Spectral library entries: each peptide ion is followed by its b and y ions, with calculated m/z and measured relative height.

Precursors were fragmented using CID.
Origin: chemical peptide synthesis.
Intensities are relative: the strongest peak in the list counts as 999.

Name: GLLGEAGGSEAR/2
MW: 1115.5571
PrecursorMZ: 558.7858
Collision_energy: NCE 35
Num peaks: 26
171.11 39 b2
175.12 23 y1
246.16 73 y2
284.20 143 b3
288.64 1 y6^2
324.16 1 y7^2
341.22 69 b4
375.20 83 y3
388.68 6 y8^2
417.19 7 y9^2
462.23 113 y4
470.26 263 b5
473.73 954 y10^2
519.25 293 y5
530.28 14 y11^2
541.30 594 b6
576.27 999 y6
598.32 158 b7
647.31 746 y7
655.34 77 b8
742.37 50 b9
776.35 209 y8
833.37 731 y9
871.42 65 b10
942.45 58 b11
946.46 93 y10

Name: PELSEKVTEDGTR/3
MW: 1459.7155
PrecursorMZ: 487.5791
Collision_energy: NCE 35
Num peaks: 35
167.10 2 y3^2
175.12 11 y1
227.10 166 b2
276.17 4 y2
289.13 2 y5^2
333.19 116 y3
339.66 15 y6^2
340.19 57 b3
342.68 6 b6^2
389.19 26 y7^2
392.22 79 b7^2
427.22 14 b4
442.74 29 b8^2
448.22 99 y4
453.24 40 y8^2
507.26 10 b9^2
517.76 30 y9^2
556.26 37 b5
561.28 156 y10^2
564.77 51 b10^2
577.26 103 y5
593.29 4 b11^2
617.82 999 y11^2
643.81 3 b12^2
678.31 265 y6
682.34 305 y12^2
684.36 73 b6
777.37 72 y7
783.42 14 b7
884.47 5 b8
905.47 10 y8
1013.51 3 b9
1034.51 3 y9
1121.54 1 y10
1128.54 1 b10

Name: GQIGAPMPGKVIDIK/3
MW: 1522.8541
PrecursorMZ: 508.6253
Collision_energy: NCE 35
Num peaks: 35
147.11 1 y1
186.09 151 b2
188.12 1 y3^2
244.66 1 y4^2
260.20 68 y2
294.19 1 y5^2
299.17 102 b3
356.19 7 b4
358.24 1 y6^2
375.22 1 y3
386.75 1 y7^2
427.23 23 b5
435.28 7 y8^2
469.25 1 b10^2
488.31 3 y4
500.80 2 y9^2
518.78 1 b11^2
549.32 78 y10^2
575.33 2 b12^2
584.84 47 y11^2
587.38 2 y5
613.35 999 y12^2
632.84 57 b13^2
655.32 5 b7
669.89 889 y13^2
689.38 1 b14^2
715.47 1 y6
752.38 1 b8
772.49 1 y7
809.40 1 b9
869.55 2 y8
937.49 1 b10
1036.56 1 b11
1097.64 1 y10
1264.67 1 b13

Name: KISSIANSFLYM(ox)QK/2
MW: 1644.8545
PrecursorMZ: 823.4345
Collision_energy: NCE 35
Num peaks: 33
242.19 31 b2
275.17 37 y2
329.22 33 b3
401.23 6 b8^2
416.25 70 b4
422.21 254 y3
523.75 12 y8^2
529.33 268 b5
531.30 29 b10^2
559.27 31 y9^2
585.27 480 y4
600.37 178 b6
659.33 15 y11^2
686.35 32 b12^2
698.35 321 y5
702.85 18 y12^2
714.41 129 b7
750.38 78 b13^2
759.39 124 y13^2
801.45 161 b8
845.42 239 y6
932.45 406 y7
948.51 173 b9
1046.50 514 y8
1061.60 353 b10
1117.53 999 y9
1224.66 315 b11
1230.62 152 y10
1317.65 118 y11
1371.70 107 b12
1404.68 533 y12
1499.76 73 b13
1517.77 150 y13

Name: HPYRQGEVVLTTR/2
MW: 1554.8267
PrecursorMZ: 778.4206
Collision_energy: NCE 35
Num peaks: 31
235.12 126 b2
276.17 39 y2
370.19 4 b6^2
377.21 56 y3
398.18 37 b3
409.24 21 y7^2
484.24 105 b8^2
490.30 73 y4
533.78 89 b9^2
554.28 76 b4
579.83 536 y10^2
589.37 77 y5
590.32 153 b10^2
640.84 95 b11^2
661.36 999 y11^2
682.34 114 b5
688.44 549 y6
691.36 134 b12^2
709.89 717 y12^2
739.36 486 b6
817.48 38 y7
868.41 378 b7
874.50 208 y8
967.47 73 b8
1002.56 456 y9
1066.54 168 b9
1158.66 109 y10
1179.63 156 b10
1280.67 58 b11
1321.72 36 y11
1381.72 124 b12

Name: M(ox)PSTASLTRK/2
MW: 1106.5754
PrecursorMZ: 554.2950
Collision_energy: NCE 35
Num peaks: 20
245.10 446 b2
302.69 41 y5^2
303.21 110 y2
332.13 117 b3
338.21 72 y6^2
388.73 28 y7^2
404.26 325 y3
432.25 999 y8^2
481.24 788 b9^2
504.21 301 b5
517.35 249 y4
591.24 87 b6
604.38 621 y5
675.41 572 y6
704.33 50 b7
776.46 848 y7
805.38 46 b8
863.49 601 y8
960.55 196 y9
961.48 220 b9

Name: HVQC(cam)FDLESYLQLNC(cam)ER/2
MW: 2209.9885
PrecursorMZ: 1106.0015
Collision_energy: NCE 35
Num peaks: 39
365.19 24 b3
464.19 102 y3
515.23 10 b8^2
525.22 53 b4
558.74 9 b9^2
578.24 311 y4
640.27 7 b10^2
656.30 8 y10^2
672.29 110 b5
691.32 469 y5
696.82 12 b11^2
770.36 32 y12^2
787.32 603 b6
817.39 6 b13^2
819.38 617 y6
874.41 9 b14^2
900.40 255 b7
923.91 19 y14^2
932.46 512 y7
954.42 4 b15^2
987.94 83 y15^2
1018.95 8 b16^2
1029.45 514 b8
1037.47 22 y16^2
1095.53 311 y8
1116.48 64 b9
1182.56 999 y9
1279.54 213 b10
1311.60 561 y10
1392.63 399 b11
1424.68 805 y11
1520.68 300 b12
1539.71 395 y12
1633.77 248 b13
1686.78 213 y13
1747.81 99 b14
1846.81 333 y14
1907.84 25 b15
1974.87 438 y15

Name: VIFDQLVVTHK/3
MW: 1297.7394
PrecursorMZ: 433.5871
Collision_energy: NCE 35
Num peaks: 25
147.11 4 y1
193.11 1 y3^2
213.16 336 b2
242.65 6 y4^2
284.17 4 y2
292.18 14 y5^2
348.72 14 y6^2
360.23 7 b3
385.22 25 y3
412.75 42 y7^2
470.27 70 y8^2
475.26 5 b4
484.29 77 y4
543.80 999 y9^2
576.82 3 b10^2
583.36 40 y5
600.34 202 y10^2
603.31 36 b5
696.44 11 y6
716.40 35 b6
815.47 7 b7
824.50 6 y7
914.53 1 b8
939.53 1 y8
1015.58 1 b9

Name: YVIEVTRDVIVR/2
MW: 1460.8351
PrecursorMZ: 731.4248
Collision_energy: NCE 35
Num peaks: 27
263.14 83 b2
274.19 36 y2
376.22 50 b3
379.24 15 y6^2
387.27 45 y3
429.76 22 y7^2
479.30 253 y8^2
486.34 999 y4
505.27 46 b4
538.29 4 b9^2
543.82 22 y9^2
600.36 44 y10^2
601.37 204 y5
604.33 13 b5
644.37 41 b11^2
649.89 55 y11^2
705.38 33 b6
757.47 16 y6
858.52 22 y7
861.48 79 b7
976.51 870 b8
1075.58 108 b9
1086.63 19 y9
1188.66 175 b10
1199.71 11 y10
1287.73 371 b11
1298.78 2 y11

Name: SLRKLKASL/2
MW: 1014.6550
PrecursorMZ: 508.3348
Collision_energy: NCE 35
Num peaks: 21
201.12 112 b2
219.13 82 y2
243.16 12 b4^2
266.18 5 y5^2
290.17 21 y3
299.71 7 b5^2
330.23 27 y6^2
357.22 52 b3
363.75 289 b6^2
399.27 413 b7^2
408.28 96 y7^2
418.27 102 y4
442.79 999 b8^2
485.32 312 b4
531.35 25 y5
598.40 142 b5
659.45 67 y6
726.50 274 b6
797.54 115 b7
815.55 24 y7
884.57 16 b8

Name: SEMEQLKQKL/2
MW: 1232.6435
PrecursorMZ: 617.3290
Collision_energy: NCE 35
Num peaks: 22
217.08 209 b2
260.20 274 y2
315.22 11 y5^2
348.12 89 b3
379.25 29 y6^2
388.26 130 y3
443.77 226 y7^2
477.16 174 b4
487.73 127 b8^2
509.29 999 y8^2
516.35 452 y4
551.78 682 b9^2
573.81 127 y9^2
605.22 99 b5
629.43 178 y5
718.31 342 b6
757.49 215 y6
846.40 139 b7
886.54 327 y7
974.46 678 b8
1017.58 151 y8
1102.56 102 b9

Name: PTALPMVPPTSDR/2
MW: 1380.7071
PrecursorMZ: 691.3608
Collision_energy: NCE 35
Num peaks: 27
199.11 10 b2
270.14 105 b3
290.15 2 y2
377.18 3 y3
383.23 240 b4
386.20 2 y7^2
478.23 6 y4
480.28 20 b5
500.25 37 y9^2
556.79 28 y10^2
575.28 23 y5
592.31 34 y11^2
611.32 37 b6
642.83 12 y12^2
672.33 479 y6
710.39 275 b7
771.40 31 y7
807.44 4 b8
902.44 33 y8
904.50 2 b9
999.49 999 y9
1005.54 9 b10
1092.58 4 b11
1112.58 30 y10
1183.61 33 y11
1207.60 14 b12
1284.66 2 y12

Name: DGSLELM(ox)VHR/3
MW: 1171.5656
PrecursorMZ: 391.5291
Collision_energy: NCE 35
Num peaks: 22
173.06 187 b2
175.12 215 y1
206.13 27 y3^2
260.09 153 b3
279.64 145 y4^2
312.18 206 y2
336.19 728 y5^2
373.17 999 b4
400.71 648 y6^2
411.25 141 y3
457.25 730 y7^2
499.73 42 b9^2
500.77 818 y8^2
502.21 83 b5
529.28 352 y9^2
558.28 54 y4
615.30 32 b6
671.37 12 y5
762.33 9 b7
800.41 5 y6
861.40 1 b8
913.49 3 y7